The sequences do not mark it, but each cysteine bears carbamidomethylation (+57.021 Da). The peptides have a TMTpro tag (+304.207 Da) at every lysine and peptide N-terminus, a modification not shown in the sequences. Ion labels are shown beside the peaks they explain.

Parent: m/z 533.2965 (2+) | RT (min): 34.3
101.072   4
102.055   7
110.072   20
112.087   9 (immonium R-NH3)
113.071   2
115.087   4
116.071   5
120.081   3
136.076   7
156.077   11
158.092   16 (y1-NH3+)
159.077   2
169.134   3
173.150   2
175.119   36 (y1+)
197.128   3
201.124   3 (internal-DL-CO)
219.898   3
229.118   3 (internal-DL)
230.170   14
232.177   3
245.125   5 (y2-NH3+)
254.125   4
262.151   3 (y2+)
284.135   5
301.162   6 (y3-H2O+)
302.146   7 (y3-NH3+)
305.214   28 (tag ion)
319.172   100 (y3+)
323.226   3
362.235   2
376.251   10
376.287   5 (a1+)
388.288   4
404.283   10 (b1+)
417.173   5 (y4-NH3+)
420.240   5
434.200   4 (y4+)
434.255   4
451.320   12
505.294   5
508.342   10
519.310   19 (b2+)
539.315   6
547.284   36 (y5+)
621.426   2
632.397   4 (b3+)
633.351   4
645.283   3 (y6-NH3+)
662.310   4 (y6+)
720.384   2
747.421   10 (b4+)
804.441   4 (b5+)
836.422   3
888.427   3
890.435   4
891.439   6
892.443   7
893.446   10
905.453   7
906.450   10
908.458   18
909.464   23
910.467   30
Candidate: VDLDGSR, probability 99%
Modifications: only the fixed ones
Chemical formula: C38[13C]7H77N11[15N]2O16
Explained intensity: 52%
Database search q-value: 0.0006
Observed mass: 1064.578 Da

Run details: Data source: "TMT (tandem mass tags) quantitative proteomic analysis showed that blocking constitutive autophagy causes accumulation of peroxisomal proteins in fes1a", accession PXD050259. Material from Arabidopsis thaliana was analysed. Recorded for this sample: material: seedlings; medium: MS solid medium. Protease: trypsin. Acquisition details: instrument Q Exactive HF, fragmentation HCD.